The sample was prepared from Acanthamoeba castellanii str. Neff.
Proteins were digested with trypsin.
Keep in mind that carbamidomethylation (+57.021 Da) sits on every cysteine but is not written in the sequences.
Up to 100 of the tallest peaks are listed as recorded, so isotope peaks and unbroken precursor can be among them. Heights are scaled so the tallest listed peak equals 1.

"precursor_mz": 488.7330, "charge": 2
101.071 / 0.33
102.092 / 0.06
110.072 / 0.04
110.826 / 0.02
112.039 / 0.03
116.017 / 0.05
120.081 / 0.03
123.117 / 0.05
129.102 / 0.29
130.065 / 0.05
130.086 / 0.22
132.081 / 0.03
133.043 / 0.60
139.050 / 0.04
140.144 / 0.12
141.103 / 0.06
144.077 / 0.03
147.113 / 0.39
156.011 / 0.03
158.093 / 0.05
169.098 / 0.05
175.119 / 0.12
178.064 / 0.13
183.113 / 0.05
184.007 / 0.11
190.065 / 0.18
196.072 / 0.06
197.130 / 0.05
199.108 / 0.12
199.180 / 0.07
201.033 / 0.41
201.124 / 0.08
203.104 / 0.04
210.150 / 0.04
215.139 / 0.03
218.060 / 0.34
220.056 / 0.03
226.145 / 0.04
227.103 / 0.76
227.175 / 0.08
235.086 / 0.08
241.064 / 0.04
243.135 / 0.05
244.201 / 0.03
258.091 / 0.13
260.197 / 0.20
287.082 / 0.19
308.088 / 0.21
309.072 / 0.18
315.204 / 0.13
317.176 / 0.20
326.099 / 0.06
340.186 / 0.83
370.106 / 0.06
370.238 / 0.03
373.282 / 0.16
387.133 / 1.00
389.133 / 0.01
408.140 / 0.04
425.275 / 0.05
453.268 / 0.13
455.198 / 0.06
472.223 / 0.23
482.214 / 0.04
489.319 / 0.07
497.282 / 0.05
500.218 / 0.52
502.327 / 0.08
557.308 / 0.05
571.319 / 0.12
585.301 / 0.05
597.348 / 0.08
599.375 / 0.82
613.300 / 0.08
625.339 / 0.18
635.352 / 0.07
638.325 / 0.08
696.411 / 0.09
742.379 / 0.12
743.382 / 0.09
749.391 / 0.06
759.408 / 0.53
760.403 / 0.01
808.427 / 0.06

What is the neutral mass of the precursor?
975.451 Da [(m/z − 1.00728) × 2].

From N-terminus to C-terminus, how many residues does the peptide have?
Length: 8 residues.

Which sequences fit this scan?
GCCPEIIK
Probability correct: 0.99

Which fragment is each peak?
ion	m/z
y1-H2O	129.102
y1-NH3	130.086
imm C(cam)	133.043
y1	147.113
a2	190.065
b2	218.060
y2	260.197
int. PEI	340.186
y3	373.282
int. CPE	387.133
int. CPEI	500.218
y4	502.327
y5	599.375
y6-NH3	742.379
y6-NH3 isotope	743.382
y6	759.408